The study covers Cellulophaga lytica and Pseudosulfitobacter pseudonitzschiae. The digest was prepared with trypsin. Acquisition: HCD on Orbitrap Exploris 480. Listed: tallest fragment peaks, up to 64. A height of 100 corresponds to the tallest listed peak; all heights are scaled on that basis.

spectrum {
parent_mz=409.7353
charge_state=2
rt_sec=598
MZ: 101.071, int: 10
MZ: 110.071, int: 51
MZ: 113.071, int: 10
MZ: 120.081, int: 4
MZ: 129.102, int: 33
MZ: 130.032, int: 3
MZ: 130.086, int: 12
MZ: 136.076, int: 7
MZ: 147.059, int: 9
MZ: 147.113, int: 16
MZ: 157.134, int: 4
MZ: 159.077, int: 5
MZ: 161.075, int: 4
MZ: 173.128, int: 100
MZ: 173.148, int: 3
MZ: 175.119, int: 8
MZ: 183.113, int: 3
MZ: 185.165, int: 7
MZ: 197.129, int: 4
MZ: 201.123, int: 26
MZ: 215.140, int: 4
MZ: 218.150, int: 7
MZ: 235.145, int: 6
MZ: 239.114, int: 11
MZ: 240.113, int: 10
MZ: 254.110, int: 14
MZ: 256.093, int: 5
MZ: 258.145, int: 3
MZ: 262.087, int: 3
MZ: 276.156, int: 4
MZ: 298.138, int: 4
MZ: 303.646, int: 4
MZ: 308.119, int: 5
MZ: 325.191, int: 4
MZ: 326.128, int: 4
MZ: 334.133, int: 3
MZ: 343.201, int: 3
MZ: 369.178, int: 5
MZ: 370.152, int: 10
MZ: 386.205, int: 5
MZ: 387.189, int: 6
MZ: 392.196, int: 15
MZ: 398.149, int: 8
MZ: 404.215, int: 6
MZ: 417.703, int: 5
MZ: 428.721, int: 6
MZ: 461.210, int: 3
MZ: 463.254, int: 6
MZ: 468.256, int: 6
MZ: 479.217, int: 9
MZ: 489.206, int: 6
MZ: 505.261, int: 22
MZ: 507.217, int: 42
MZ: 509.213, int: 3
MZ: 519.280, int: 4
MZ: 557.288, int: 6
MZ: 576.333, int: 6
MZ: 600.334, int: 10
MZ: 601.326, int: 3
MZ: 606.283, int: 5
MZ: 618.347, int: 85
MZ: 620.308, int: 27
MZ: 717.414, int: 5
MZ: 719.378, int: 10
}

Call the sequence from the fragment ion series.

Precursor: m/z 409.7353; charge: 2+; neutral mass: 817.456 Da.

Reading the y ions from the C-terminus, with water plus a proton (19.018) as the start:
y1 147.113: +128.095 = K
y2 276.156: +129.043 = E
y3 404.215: +128.059 = Q
y4 505.261: +101.046 = T
y5 618.347: +113.086 = L/I
y6 717.414: +99.067 = V
MH+ - last y ion: 101.05 = T

Result: TVLTQEK, 817.455 Da (calculated). Note that the steps do not separate L from I.

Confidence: 99%
Peak labels: 147.113 -> y1; 276.156 -> y2; 404.215 -> y3; 505.261 -> y4; 618.347 -> y5; 717.414 -> y6; 201.123 -> b2; 129.102 -> y1-H2O; 130.086 -> y1-NH3; 258.145 -> y2-H2O; 386.205 -> y3-H2O; 387.189 -> y3-NH3; 600.334 -> y5-H2O; 183.113 -> b2-H2O; 173.128 -> a2; 197.129 -> LT-H2O internal; 215.140 -> LT internal; 101.071 -> imm. Q